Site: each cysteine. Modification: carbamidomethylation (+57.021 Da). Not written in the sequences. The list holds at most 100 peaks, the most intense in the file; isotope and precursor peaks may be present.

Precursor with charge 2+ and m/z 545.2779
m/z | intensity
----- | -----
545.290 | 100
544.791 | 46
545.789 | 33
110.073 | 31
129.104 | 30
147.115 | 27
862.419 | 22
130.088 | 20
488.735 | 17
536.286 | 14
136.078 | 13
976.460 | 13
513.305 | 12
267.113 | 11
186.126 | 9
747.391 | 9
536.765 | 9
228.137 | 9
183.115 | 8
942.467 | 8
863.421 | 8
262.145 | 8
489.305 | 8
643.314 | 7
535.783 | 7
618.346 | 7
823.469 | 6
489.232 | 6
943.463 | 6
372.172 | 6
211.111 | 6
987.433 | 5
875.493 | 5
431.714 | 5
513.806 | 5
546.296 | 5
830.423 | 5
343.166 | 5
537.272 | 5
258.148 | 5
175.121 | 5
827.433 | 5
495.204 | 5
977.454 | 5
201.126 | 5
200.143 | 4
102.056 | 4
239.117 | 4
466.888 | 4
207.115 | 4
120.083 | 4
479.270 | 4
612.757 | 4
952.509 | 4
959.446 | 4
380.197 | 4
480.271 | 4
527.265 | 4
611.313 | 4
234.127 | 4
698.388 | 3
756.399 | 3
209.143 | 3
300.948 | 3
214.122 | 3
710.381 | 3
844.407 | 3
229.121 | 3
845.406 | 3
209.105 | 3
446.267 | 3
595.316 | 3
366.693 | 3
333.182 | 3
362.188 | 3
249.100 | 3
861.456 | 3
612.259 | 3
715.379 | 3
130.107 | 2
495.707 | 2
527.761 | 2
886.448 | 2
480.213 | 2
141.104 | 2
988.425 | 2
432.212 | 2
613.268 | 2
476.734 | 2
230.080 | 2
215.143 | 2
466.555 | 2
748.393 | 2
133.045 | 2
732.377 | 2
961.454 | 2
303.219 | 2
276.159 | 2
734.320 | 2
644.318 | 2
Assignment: LNDEEWRK, probability 99%
Elemental formula: C47H72N14O16
Calculated mass: 1088.5251 Da
Precursor mass error: +14.8 ppm
Intensity explained: 30%
Protein: Replicative DNA helicase (dnaC, A0A1D2LGJ3)
Residues the ladder does not order: none
Peaks accounted for:
129.104,y1-H2O
147.115,y1
862.419,y6
130.088,y1-NH3
488.735,y7++
976.460,y7
747.391,y5
536.765,precursor-NH3++
228.137,b2
863.421,y6 isotope
489.305,y3
618.346,y4
489.232,y7++ isotope
211.111,b2-NH3
431.714,y6++
343.166,b3
200.143,a2
102.056,imm E
844.407,y6-H2O
845.406,y6-H2O isotope
130.107,y1-H2O isotope
432.212,y6++ isotope
748.393,y5 isotope
303.219,y2
Probable second peptide in the scan: ELREDIADK (2+), giving y2 262.145, y3 333.182, y4 446.267, b5 643.314, b6 756.399, b7 827.433, b8 942.467

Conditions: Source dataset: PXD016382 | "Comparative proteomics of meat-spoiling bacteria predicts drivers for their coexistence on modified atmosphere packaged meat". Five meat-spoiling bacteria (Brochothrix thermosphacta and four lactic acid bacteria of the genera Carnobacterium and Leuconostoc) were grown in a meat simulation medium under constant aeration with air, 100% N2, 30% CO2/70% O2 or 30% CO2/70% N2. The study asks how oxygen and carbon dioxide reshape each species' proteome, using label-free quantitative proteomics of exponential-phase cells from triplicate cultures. Conditions of this sample: material: bacterial cells; medium: meat simulation medium; time: exponential growth phase. The protein sample was treated with trypsin for digestion. The spectra come from Q Exactive HF-X, and fragmentation was by HCD.